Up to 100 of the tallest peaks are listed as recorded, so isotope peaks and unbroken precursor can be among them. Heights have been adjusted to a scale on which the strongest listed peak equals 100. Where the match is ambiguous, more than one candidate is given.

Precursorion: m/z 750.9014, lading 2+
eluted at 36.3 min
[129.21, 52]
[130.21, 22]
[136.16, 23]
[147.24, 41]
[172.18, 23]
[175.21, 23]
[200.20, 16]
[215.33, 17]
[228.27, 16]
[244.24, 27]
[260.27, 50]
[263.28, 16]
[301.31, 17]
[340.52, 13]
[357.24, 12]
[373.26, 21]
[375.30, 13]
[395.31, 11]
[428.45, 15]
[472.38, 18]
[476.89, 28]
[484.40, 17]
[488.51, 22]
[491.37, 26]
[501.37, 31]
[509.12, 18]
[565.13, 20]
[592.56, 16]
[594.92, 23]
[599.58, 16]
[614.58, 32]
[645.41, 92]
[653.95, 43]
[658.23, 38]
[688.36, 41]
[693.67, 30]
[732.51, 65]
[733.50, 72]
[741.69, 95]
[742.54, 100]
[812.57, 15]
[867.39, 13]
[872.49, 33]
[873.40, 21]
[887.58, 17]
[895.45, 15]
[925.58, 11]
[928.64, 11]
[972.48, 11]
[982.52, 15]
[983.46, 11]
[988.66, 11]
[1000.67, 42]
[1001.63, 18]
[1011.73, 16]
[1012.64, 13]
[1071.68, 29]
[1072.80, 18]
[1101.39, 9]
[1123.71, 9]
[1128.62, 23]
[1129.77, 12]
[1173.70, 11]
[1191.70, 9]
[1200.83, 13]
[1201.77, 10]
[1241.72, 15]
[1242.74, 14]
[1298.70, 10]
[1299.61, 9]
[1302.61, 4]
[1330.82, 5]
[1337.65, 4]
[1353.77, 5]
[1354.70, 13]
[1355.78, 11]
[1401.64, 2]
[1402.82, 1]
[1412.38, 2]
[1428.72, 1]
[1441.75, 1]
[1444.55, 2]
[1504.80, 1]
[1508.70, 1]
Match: GNEEAKEELQLLK, firm
Molecular formula: C64H109N17O24; Calculated mass: 1499.7831 Da; Mass error: +3.4 ppm; Intensity explained: 39%; Cleavages seen: 9 of 12; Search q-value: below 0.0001; Stretches of unproven order: G1-N2, L9-Q10
Labelled peaks:
m/z 147.24: y1+
m/z 260.27: y2+
m/z 373.26: y3+
m/z 614.58: y5+
m/z 872.49: y7+
m/z 1000.67: y8+
m/z 1071.68: y9+
m/z 1200.83: y10+
m/z 172.18: b2+
m/z 301.31: b3+
m/z 887.58: b8+
m/z 1128.62: b10+
m/z 1241.72: b11+
m/z 1354.70: b12+
m/z 129.21: y1-H2O+
m/z 982.52: b9-H2O+
m/z 1337.65: b12-NH3+
m/z 484.40: b5-NH3+ or y4-NH3+
m/z 501.37: y4+ or b5+
m/z 741.69: precursor-H2O++
m/z 873.40: y7+ iso1
m/z 983.46: b9-H2O+ iso1
m/z 1001.63: y8+ iso1
m/z 1072.80: y9+ iso1
m/z 1129.77: b10+ iso1
m/z 1201.77: y10+ iso1
m/z 1242.74: b11+ iso1
m/z 1355.78: b12+ iso1

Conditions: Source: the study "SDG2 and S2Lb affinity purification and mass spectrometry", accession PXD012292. The origin of the sample is Arabidopsis thaliana. Digestion protease: trypsin. The mass spectrometer used for acquisition was Orbitrap Fusion. Fragment masses are of low resolution, good to about 0.5 m/z.